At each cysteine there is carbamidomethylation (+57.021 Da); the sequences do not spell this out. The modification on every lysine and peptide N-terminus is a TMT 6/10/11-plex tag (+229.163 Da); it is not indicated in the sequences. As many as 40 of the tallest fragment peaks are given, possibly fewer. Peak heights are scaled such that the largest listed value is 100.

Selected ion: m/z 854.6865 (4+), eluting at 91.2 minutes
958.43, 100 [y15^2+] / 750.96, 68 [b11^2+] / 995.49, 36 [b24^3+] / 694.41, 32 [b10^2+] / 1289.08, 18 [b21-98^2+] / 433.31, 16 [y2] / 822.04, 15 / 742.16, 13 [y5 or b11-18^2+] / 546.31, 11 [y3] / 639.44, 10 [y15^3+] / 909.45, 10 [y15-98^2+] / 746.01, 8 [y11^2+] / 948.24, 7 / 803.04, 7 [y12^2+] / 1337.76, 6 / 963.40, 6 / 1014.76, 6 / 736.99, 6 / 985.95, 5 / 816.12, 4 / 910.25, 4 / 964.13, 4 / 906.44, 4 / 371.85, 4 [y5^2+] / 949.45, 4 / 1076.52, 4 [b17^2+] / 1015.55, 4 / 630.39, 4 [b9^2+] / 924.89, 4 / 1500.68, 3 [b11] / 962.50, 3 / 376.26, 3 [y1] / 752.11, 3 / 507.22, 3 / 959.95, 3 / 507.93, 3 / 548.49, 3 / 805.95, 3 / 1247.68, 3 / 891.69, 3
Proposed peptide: HFAESETLDQLPLTNPEHFGT(+79.97)PVIGK - 90%
Error: -2.9 ppm | Bonds covered: 10 of 25 | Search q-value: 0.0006 | Protein match: AT-rich interactive domain-containing protein 4B (ARID4B, Q4LE39) | Position in protein: 113-138 | Taxon: Homo sapiens | Measured neutral mass: 3414.717 Da

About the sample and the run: The sample was prepared from Homo sapiens. Conditions of this sample: strain: HEK293T; material: cells; extract: phosphopeptide enrichment (Fe-NTA); fraction: 6. Digest: trypsin. Note that the data were acquired on Orbitrap Fusion Lumos with CID fragmentation. Expect fragment mass errors of up to 0.5 m/z.